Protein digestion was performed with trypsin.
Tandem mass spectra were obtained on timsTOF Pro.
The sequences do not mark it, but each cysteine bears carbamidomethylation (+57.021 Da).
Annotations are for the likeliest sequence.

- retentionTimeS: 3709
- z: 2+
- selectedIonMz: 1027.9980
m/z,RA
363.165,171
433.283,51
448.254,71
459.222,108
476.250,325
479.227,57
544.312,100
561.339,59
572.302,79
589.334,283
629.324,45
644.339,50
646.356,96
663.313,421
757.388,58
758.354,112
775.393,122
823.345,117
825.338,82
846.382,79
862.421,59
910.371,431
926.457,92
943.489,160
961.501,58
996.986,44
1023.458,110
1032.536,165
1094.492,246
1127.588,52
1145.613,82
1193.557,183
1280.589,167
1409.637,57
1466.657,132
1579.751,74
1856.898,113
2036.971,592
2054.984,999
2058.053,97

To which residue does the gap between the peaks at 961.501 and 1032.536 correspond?
They sit 71.035 apart, and that matches alanine (A) (residue mass 71.037).

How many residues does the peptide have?
19 residues long.

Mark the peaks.
p at 2054.984, y8 at 910.371, y6 at 663.313, b4 at 476.250, b5 at 589.334, y10 at 1094.492, y11 at 1193.557, b3 at 363.165, y12 at 1280.589, b10 at 1032.536, b9-H2O at 943.489, y14 at 1466.657, b7 at 775.393, y7 at 823.345, y9 at 1023.458, b4-NH3 at 459.222, b6 at 646.356, b11 at 1145.613, b5-NH3 at 572.302, y15 at 1579.751, a4 at 448.254, a5 at 561.339, b8 at 862.421, b9 at 961.501, b7-H2O at 757.388, y4 at 479.227, y13 at 1409.637, b11-H2O at 1127.588, b6-NH3 at 629.324

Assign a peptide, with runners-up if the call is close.
QAYLIGESVALSCPSGM[Oxidation]QK
P(correct): 0.99

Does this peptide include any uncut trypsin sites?
No, none.

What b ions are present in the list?
b3, b4, b5, b6, b7, b8, b9, b10 and b11.

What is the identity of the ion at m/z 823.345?
At m/z 823.345 the ion is y7, which denotes the last 7 residues (CPSGMQK), charge 1+.

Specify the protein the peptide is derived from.
Complement component C7 (c7b, A0A6P6M1N7, Carassius auratus), residues 635 to 653; the same sequence is also encoded elsewhere (other genes: 19).